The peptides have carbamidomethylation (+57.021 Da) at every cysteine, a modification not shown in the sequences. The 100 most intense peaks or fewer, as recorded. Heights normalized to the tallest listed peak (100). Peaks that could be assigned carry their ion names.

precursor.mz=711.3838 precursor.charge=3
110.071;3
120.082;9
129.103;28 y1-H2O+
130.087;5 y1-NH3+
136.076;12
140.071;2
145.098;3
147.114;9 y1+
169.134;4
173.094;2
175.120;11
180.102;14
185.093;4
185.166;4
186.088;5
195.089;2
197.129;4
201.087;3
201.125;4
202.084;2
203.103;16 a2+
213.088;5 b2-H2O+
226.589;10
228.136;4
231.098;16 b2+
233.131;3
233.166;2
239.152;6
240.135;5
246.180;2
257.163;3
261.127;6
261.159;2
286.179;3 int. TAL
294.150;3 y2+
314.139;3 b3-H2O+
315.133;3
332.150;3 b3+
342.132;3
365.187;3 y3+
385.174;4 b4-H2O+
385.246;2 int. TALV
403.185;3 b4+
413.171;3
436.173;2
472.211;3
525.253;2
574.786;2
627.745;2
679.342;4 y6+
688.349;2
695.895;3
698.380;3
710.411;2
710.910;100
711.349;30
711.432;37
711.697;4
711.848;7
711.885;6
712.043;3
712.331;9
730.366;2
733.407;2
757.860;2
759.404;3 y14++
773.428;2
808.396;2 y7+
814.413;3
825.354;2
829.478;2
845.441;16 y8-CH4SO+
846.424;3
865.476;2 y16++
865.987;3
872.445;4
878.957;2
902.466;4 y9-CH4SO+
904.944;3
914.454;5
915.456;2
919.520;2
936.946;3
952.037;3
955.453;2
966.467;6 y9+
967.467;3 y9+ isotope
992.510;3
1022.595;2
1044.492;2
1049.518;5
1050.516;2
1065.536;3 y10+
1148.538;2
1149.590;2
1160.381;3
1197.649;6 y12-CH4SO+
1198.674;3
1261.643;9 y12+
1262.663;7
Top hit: TETALVQKPVVGTESNIAM(+15.99)K
P(correct): 0.99
Modified residues: oxidation on M19
Elemental formula: C91H158N24O32S
Monoisotopic mass: 2131.1195 Da
Error: +4.7 ppm
Bonds covered: 12 of 19
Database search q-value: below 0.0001
Stretches of unproven order: T1-E2, L5-V6, Q7-K8, P9-V10, G12-T13, S15-I17

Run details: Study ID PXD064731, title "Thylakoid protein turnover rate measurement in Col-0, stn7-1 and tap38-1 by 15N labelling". Organism(s): Arabidopsis thaliana. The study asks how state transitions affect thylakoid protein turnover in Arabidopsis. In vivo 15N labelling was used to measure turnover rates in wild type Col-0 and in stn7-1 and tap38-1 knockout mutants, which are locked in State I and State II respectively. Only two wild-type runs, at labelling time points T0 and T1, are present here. Recorded for this sample: strain: Col-0; genotype: wild type; treatment: 15N metabolic labelling. The proteins underwent trypsin digestion. Acquisition details: instrument Orbitrap Exploris 240, fragmentation HCD.